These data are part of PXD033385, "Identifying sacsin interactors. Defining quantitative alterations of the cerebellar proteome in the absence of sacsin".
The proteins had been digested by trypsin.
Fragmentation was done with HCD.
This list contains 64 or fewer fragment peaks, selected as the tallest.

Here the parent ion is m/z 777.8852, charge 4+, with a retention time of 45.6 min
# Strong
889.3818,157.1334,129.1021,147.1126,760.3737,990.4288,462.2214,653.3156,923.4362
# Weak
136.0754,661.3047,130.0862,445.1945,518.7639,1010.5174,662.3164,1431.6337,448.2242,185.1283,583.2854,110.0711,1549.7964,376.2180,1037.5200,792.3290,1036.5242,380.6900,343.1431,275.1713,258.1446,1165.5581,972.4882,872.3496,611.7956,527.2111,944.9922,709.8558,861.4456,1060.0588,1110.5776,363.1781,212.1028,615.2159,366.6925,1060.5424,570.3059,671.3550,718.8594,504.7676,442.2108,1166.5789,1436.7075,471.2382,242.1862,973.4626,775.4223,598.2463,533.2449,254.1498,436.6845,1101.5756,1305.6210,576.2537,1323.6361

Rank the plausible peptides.
* ALSDHHVYLEGTLLKPNMVTPGHAC[Trioxidation]TQK, probable, 90%

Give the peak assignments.
110.0711: imm. H, 129.1021: y1-H2O, 130.0862: y1-NH3, 136.0754: imm. Y, 147.1126: y1, 157.1334: a2, 185.1283: b2, 212.1028: int(PN), 242.1862: int(LK), 254.1498: b3-H2O, 258.1446: y2-NH3, 275.1713: y2, 343.1431: int(PNM), 363.1781: int(PGHA), 376.2180: y3, 380.6900: b7++, 436.6845: y8-NH3++, 442.2108: int(PNMV), 445.1945: y8++, 462.2214: b8++, 471.2382: int(KPNM), 518.7639: b9++, 527.2111: y4, 583.2854: b10++, 598.2463: y5, 611.7956: b11++, 615.2159: int(PGHAC[Trioxidation]T), 653.3156: b12-H2O++, 661.3047: b6, 662.3164: b12++, 709.8558: b13-H2O++, 718.8594: b13++, 760.3737: b7, 792.3290: y7, 861.4456: b24+++, 872.3496: y8-NH3, 889.3818: y8, 923.4362: b8, 944.9922: b17++, 972.4882: y18++, 990.4288: y9, 1010.5174: b18++, 1036.5242: b9, 1037.5200: b9 13C, 1060.0588: b19++, 1101.5756: b20-H2O++, 1110.5776: b20++, 1165.5581: b10, 1305.6210: b12-H2O, 1323.6361: b12, 1431.6337: y13, 1436.7075: b13, 1549.7964: b14

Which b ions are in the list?
b2, b6, b7, b8, b9, b10, b11, b12, b13, b14, b17, b18, b19, b20 and b24.

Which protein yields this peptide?
Fructose-bisphosphate aldolase A (Aldoa, P05064, Mus musculus), residues 216 to 243; it is shared, with other genes numbering 1.

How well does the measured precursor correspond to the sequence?
m/z (calc) = 777.8865; error = -1.7 ppm.

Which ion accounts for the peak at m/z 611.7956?
The ion observed at m/z 611.7956 is b11++. It represents the first 11 residues (ALSDHHVYLEG), charge 2+.